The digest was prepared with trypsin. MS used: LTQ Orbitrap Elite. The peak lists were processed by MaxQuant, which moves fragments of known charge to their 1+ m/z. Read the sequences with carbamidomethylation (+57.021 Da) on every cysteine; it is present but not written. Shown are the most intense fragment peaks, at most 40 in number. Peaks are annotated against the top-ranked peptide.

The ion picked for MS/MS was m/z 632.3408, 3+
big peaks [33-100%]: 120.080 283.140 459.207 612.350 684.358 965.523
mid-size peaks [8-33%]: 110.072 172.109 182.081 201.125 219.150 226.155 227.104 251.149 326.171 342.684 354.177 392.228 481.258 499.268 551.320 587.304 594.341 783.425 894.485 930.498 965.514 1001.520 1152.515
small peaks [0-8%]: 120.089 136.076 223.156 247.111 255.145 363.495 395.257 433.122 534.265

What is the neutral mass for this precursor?
It is 1894.001 Da, since (m/z − 1.00728) × 3 gives that value.

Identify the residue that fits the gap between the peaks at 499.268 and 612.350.
The gap comes to 113.082. The residue that fits is leucine or isoleucine (L/I), residue mass 113.084.

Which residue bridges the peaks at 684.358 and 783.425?
That is a gap of 99.067, so it matches valine (V) (residue mass 99.068).

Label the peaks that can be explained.
459.207 y4
587.304 y5
684.358 y6
342.684 y6^2+
783.425 y7
930.498 y8
1001.520 y9
251.149 b2
499.268 b4
612.350 b5
894.485 b8
965.523 b9
481.258 b4-H2O
594.341 b5-H2O
223.156 a2
226.155 internal PK
227.104 internal PE
283.140 internal PGQ
326.171 internal PEV
354.177 internal PGQA
551.320 internal PKPEV
110.072 H immonium
120.080 F immonium

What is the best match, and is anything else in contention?
#1 HIFTIPGQAFVPKPEVD (confidence 99%)

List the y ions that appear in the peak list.
y4, y5, y6, y7, y8 and y9.

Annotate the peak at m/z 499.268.
That's b4 at m/z 499.268, in other words the first 4 residues (HIFT), charge 1+.